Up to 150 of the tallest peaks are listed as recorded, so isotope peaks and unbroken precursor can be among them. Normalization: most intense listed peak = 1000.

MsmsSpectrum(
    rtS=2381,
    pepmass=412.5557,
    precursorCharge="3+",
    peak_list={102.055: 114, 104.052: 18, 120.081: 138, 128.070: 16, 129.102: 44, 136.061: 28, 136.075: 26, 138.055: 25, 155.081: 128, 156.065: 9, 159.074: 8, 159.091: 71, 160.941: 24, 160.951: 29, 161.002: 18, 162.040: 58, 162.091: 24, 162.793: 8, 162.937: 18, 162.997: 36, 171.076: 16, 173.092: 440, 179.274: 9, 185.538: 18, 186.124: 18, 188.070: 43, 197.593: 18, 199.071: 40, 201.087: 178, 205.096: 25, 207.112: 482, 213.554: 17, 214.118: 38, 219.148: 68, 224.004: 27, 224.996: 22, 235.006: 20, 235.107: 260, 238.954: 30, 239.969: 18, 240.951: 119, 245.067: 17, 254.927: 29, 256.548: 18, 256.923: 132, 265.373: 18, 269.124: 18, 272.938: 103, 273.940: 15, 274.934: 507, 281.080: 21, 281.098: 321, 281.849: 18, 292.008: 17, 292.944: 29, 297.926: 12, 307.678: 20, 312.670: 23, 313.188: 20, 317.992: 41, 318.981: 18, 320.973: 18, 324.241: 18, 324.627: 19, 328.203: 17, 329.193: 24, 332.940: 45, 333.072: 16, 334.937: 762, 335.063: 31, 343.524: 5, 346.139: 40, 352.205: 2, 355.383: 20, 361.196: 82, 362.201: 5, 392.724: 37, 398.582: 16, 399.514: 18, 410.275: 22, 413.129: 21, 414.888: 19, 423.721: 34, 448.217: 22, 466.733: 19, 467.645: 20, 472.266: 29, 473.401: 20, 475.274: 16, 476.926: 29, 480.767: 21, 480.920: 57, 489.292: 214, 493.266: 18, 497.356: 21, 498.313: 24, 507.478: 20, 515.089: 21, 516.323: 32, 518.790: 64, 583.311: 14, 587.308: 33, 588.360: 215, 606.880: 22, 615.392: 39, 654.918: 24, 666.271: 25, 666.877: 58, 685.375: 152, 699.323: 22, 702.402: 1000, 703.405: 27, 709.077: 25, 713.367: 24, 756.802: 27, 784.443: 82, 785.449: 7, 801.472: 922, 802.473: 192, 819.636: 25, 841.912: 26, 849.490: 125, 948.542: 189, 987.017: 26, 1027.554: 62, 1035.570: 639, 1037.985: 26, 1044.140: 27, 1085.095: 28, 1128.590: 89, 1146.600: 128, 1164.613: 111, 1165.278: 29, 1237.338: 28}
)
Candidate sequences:
- AESFVNVKRW	99%
Mods: none
Formula: C57H86N16O15
Calculated monoisotopic mass: 1234.6459 Da
Intensity explained: 56%
Cleavages seen: 9 of 9
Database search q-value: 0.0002
Source protein: Ras-related protein Rab-35 (RAB35, Q15286)
Assigned peaks:
205.096,y1 +W
361.196,y2 +R
489.292,y3 +K
588.360,y4 +V
702.402,y5 +N
801.472,y6 +V
948.542,y7 +F
1035.570,y8 +S
1164.613,y9 +E
201.087,b2 +AE
472.266,y3-NH3
685.375,y5-NH3
784.443,y6-NH3
392.724,y6-NH3++
1146.600,y9-H2O
173.092,a2
186.124,int. VN-CO
207.112,int. SF-CO
214.118,int. VN
235.107,int. SF
313.188,int. VNV
448.217,int. SFVN
498.313,int. NVKR
102.055,Imm-E
120.081,Imm-F
159.091,Imm-W
362.201,y2 M+1
703.405,y5 M+1
785.449,y6-NH3 M+1
802.473,y6 M+1

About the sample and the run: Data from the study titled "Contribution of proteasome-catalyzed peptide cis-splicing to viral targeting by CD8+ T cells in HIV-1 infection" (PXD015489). Species sampled: Homo sapiens. The sample: strain: C8166; material: T cell line cells; treatment: HIV-1 IIIB infection; extract: HLA class I-bound peptides (W6/32 immunoprecipitation). Data were acquired on peptides that had not been treated with a protease. Instrument for these spectra: Orbitrap Fusion Lumos.